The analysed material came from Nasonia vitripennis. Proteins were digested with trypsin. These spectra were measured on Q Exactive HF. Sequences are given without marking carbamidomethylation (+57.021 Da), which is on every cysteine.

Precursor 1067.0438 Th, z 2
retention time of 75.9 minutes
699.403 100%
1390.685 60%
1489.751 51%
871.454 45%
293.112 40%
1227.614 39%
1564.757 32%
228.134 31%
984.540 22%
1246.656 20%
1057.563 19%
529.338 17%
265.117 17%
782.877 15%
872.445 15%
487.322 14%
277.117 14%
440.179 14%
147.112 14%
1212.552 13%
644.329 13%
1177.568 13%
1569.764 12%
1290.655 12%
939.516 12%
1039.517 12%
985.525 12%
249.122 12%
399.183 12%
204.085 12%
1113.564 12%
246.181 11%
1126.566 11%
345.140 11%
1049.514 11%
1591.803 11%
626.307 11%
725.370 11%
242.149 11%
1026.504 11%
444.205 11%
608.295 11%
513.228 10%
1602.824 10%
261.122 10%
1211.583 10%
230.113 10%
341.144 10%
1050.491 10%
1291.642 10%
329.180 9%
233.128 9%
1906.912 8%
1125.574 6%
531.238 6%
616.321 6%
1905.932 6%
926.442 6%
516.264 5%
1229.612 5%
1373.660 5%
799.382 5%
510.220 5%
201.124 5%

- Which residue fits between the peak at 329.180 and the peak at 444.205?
  Gap 115.025: aspartate (D), residue mass 115.027.

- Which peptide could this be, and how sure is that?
  VQTDSIVYNEIGDPDQLVK (prob. 0.99)

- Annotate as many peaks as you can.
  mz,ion
147.112,y1
201.124,SI internal
228.134,b2
230.113,QT internal
242.149,QL internal
246.181,y2
329.180,b3
341.144,PDQ internal
345.140,QTD internal
444.205,b4
487.322,y4
513.228,b5-H2O
531.238,b5
626.307,b6-H2O
644.329,b6
699.403,y6
725.370,b7-H2O
871.454,y8
984.540,y9
1113.564,y10
1227.614,y11
1373.660,y12-NH3
1390.685,y12
1489.751,y13
1602.824,y14
1905.932,y17

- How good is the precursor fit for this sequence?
  theoretical_mz=1067.0391; error=+4.4 ppm.

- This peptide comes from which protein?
  Translation initiation factor eIF2B subunit delta (A0A7M7H7M7), residues 596 to 614; it is shared, with other genes numbering 1.

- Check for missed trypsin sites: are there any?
  No missed cleavages.

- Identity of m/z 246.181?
  The signal at m/z 246.181 is annotated y2: the last 2 residues (VK), charge 1+.